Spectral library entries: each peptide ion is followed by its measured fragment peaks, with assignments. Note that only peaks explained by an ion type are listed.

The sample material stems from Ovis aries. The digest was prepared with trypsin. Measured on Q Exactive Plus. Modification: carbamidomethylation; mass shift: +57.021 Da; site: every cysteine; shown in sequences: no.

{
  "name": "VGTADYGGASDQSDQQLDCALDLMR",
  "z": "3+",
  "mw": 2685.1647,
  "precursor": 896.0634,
  "mzs": [240.134, 244.093, 306.159, 331.123, 419.243, 426.198, 444.213, 460.184, 534.270, 589.265, 647.356, 718.390, 721.307, 774.336, 792.351, 861.378, 878.420, 976.408, 993.449, 1106.534, 1217.570, 1324.522, 1345.630],
  "intensities": [7.4, 11.8, 13.0, 10.3, 44.6, 13.9, 8.7, 7.2, 34.9, 7.4, 26.4, 31.0, 8.5, 10.9, 9.6, 8.2, 54.5, 7.1, 100.0, 69.6, 13.3, 7.8, 9.2],
  "ion": ["b3-H2O", "int. DQ", "y2", "int. SDQ", "y3", "b5-H2O", "b5", "int. LDCA", "y4", "b6-H2O", "y5", "y6", "b8", "b9-H2O", "b9", "b10-H2O", "y7", "b11-H2O", "y8", "y9", "y10-NH3", "b14", "y11-NH3"]
}
Chance of being right: 99%

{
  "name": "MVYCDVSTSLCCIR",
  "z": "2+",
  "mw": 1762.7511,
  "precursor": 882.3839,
  "mzs": [136.076, 175.119, 203.121, 231.116, 439.128, 808.381, 909.431, 996.459, 1095.526, 1210.559, 1370.589, 1533.654],
  "intensities": [56.0, 22.4, 43.4, 27.1, 31.8, 27.1, 32.0, 100.0, 33.0, 47.4, 36.0, 25.8],
  "ion": ["imm Y", "y1", "a2", "b2", "int. YCD", "y6", "y7", "y8", "y9", "y10", "y11", "y12"]
}
Chance of being right: 99%

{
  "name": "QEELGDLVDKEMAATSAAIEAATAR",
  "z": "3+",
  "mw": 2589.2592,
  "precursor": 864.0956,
  "mzs": [258.108, 489.277, 618.321, 731.402, 767.358, 802.441, 873.472, 960.504, 1061.563, 1132.590, 1203.611, 1334.667, 1463.700],
  "intensities": [31.7, 37.9, 88.1, 84.2, 24.8, 100.0, 51.9, 87.3, 81.8, 80.0, 33.0, 29.5, 26.9],
  "ion": ["b2", "y5", "y6", "y7", "b7-H2O", "y8", "y9", "y10", "y11", "y12", "y13", "y14", "y15"]
}
Chance of being right: 99%

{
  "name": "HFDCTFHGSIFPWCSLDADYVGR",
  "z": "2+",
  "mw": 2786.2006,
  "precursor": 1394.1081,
  "mzs": [232.140, 257.140, 285.134, 400.162, 494.272, 661.236, 680.337, 790.290, 808.304, 917.375, 945.365, 1089.422, 1155.507, 1202.506, 1349.574, 1438.639, 1585.717, 1586.714, 1698.780, 1785.829, 1786.828, 1842.856, 1979.910, 2126.983],
  "intensities": [14.3, 14.7, 17.9, 13.3, 100.0, 12.4, 81.9, 12.5, 31.0, 24.7, 29.6, 16.2, 15.1, 18.3, 33.3, 96.1, 42.0, 46.3, 13.5, 18.4, 28.0, 59.8, 29.1, 15.4],
  "ion": ["y2", "a2", "b2", "b3", "y4", "b5", "y6", "b6-H2O", "b6", "a7", "b7", "b9", "y10", "b10", "b11", "y12", "y13", "y13 isotope", "y14", "y15", "y15 isotope", "y16", "y17", "y18"]
}
Chance of being right: 99%